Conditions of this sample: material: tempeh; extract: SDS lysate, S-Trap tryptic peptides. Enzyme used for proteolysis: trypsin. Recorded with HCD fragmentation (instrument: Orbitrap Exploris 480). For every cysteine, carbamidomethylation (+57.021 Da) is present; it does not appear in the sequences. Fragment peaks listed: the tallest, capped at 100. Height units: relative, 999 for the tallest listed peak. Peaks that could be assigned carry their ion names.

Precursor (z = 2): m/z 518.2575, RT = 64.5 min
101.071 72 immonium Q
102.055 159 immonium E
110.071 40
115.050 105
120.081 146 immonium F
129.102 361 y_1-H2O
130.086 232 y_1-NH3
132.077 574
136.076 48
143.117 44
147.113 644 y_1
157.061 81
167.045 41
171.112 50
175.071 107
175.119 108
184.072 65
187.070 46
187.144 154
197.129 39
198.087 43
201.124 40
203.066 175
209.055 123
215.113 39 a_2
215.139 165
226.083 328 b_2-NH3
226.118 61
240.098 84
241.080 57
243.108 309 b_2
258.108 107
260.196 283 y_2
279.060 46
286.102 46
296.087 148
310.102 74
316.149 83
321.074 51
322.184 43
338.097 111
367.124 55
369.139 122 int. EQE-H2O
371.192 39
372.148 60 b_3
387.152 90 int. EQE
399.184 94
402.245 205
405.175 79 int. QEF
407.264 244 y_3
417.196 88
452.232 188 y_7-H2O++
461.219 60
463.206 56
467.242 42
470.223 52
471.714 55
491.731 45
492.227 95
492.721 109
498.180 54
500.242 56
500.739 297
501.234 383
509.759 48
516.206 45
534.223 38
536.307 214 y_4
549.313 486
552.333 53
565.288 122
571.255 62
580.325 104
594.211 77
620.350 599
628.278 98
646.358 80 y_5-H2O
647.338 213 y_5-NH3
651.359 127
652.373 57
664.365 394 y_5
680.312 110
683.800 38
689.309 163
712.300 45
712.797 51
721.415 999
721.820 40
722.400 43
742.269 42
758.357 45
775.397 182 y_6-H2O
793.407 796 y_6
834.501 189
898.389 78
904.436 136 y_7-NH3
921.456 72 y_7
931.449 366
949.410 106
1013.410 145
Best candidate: NQEQEFLK
Certainty: almost certain, 99%
Competing matches: -
Modifications: none; Formula: C45H70N12O16; Calculated monoisotopic mass: 1034.5033 Da; Share of listed intensity explained: 37%; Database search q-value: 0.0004; Cleavage: one end was not made by the enzyme